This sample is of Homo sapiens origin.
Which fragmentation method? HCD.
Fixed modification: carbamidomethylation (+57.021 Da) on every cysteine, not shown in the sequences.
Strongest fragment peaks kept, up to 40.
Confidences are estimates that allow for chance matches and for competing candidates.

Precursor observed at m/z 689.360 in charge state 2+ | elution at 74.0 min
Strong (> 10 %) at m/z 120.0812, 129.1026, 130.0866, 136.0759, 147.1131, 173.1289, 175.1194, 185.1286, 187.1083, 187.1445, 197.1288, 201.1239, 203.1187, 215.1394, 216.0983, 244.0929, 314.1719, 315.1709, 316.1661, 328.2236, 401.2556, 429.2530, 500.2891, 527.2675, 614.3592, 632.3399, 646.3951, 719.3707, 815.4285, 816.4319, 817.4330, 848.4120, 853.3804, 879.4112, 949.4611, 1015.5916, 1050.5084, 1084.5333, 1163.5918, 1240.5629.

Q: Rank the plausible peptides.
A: TLLTTESQELSR
Confidence in the match: fairly high

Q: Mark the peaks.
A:
- 173.1289: LS-CO internal
- 175.1194: y1
- 187.1445: a2
- 197.1288: b2-H2O
- 201.1239: LS internal
- 215.1394: b2
- 216.0983: SQ internal
- 328.2236: b3
- 632.3399: y5
- 719.3707: y6
- 848.4120: y7
- 949.4611: y8
- 1050.5084: y9
- 1163.5918: y10

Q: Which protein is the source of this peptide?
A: Condensin-2 complex subunit D3 (NCAPD3, P42695), residues 672 to 683.

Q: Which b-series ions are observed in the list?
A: b2 and b3.